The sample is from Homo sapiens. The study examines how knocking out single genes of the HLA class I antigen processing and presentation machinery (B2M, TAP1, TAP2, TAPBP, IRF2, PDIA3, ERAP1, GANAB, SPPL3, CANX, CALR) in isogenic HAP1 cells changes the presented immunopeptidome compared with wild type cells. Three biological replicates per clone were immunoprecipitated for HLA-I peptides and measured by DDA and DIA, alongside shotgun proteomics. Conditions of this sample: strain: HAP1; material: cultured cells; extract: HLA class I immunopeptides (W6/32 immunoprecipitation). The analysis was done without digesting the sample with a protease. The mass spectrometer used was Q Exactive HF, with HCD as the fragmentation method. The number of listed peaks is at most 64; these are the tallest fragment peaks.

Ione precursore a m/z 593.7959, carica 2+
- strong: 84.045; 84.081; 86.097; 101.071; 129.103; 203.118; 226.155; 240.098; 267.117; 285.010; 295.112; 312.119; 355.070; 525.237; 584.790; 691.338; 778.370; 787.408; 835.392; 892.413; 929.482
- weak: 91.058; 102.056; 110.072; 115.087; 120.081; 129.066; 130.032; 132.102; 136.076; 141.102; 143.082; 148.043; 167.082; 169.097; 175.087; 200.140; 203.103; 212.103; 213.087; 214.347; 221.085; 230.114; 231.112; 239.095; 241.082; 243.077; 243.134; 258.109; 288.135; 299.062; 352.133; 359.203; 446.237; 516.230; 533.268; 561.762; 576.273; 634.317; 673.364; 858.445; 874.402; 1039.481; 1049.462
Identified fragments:
  132.102 y1 +L
  673.364 y5
  787.408 y6 +N
  858.445 y7 +A
  929.482 y8 +A
  258.109 b2 +QE
  243.134 y2-17
  240.098 b2-18
  241.082 b2-17
  312.119 b3-17
  101.071 a1
  230.114 a2
  584.790 precursor-18^2
  84.045 immonium E-18
  86.097 immonium L/I
  102.056 immonium E
Best candidate: QEAANERQQL (confident)
Mods: none | Share of listed intensity explained: 19% | Backbone bonds with an ion: 5 of 9 | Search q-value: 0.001 | Taxon: Homo sapiens | Observed mass: 1185.577 Da